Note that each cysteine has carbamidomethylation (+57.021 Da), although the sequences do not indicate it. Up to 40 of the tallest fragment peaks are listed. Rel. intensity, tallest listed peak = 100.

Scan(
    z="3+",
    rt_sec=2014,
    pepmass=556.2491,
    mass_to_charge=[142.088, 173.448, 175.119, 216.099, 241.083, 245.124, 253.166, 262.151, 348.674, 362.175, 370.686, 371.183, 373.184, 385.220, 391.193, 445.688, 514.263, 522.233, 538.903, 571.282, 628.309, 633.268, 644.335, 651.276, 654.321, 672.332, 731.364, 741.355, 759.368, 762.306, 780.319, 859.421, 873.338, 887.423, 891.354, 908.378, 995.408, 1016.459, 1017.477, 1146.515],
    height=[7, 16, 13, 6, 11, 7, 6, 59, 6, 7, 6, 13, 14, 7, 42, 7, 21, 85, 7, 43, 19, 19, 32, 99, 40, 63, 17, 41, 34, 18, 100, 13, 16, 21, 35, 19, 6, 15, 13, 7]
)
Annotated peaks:
y1 +R 175.119
y2 +S 262.151
y3 +E 391.193
y4 +M 522.233
y5 +E 651.276
y6 +E 780.319
y7 +Q 908.378
y8 +S 995.408
b3 +LRD 385.220
b4 +E 514.263
b5 +G 571.282
b6 +T 672.332
b7 +S 759.368
b8 +Q 887.423
b9 +E 1016.459
y2-NH3 245.124
y3-H2O 373.184
y5-H2O 633.268
y6-H2O 762.306
y7-NH3 891.354
y7-H2O^2 445.688
b2-NH3 253.166
b6-H2O 654.321
b7-H2O 741.355
b7-H2O^2 371.183
a6 644.335
a7 731.364
a8 859.421
SQ internal 216.099
Rank 1: LRDEGTSQEEMESR (secure, 99%)
Precursor error: -0.6 ppm
Intensity explained: 89%
Bonds covered: 11 of 13
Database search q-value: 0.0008
Protein match: Sestrin-2 (SESN2, P58004)
Position in protein: 273-286
Precursor neutral mass: 1665.725 Da
Residues whose order the peaks leave open: L1-D3

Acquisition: Organism of origin: Homo sapiens. The sample: strain: HepG2; material: cell lysate; extract: anti-Flag pull-down; time: 24 h after adenovirus. Proteolytic enzyme: trypsin. The fragmentation method was HCD, and the measurements were made on Orbitrap Fusion.